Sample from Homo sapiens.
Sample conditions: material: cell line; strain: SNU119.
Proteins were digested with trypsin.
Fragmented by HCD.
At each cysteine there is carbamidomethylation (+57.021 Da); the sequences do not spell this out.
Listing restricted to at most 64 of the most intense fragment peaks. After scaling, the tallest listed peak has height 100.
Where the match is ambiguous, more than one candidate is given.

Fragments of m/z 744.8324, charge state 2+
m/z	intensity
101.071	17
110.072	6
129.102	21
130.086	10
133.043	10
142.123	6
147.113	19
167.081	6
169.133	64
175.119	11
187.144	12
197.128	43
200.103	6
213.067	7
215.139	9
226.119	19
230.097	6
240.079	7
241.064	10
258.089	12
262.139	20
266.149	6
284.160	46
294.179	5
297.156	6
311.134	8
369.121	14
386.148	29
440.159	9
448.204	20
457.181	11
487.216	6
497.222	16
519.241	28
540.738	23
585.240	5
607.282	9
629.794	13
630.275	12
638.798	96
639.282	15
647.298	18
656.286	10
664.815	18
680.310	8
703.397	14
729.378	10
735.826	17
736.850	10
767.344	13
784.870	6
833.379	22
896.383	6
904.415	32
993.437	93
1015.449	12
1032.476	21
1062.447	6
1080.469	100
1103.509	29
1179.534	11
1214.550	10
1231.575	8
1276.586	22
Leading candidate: CPQAQAWQAGEDK
Est. probability: 99%
PTMs: only the fixed ones | Elemental formula: C62H93N19O22S | Monoisotopic mass: 1487.6463 Da | Matched intensity: 49% | Bonds covered: 11 of 12 | Protein: Protein Shroom3 (SHROOM3, Q8TF72) | Residues: 605-617 | Species: Homo sapiens | Observed mass: 1487.650 Da | Residues whose order the peaks leave open: G10-E11
Assigned peaks: 147.113 is y1; 262.139 is y2; 448.204 is y4; 519.241 is y5; 647.298 is y6; 833.379 is y7; 904.415 is y8; 1032.476 is y9; 1103.509 is y10; 1231.575 is y11; 664.815 is y12++; 258.089 is b2; 386.148 is b3; 457.181 is b4; 585.240 is b5; 656.286 is b6; 129.102 is y1-H2O; 130.086 is y1-NH3; 630.275 is y6-NH3; 1015.449 is y9-NH3; 1214.550 is y11-NH3; 607.282 is y11-H2O++; 240.079 is b2-H2O; 369.121 is b3-NH3; 440.159 is b4-NH3; 1080.469 is b10-H2O; 133.043 is a1; 230.097 is a2; 735.826 is precursor-H2O++; 200.103 is int. QA; 226.119 is int. PQ; 297.156 is int. PQA; 101.071 is imm(Q)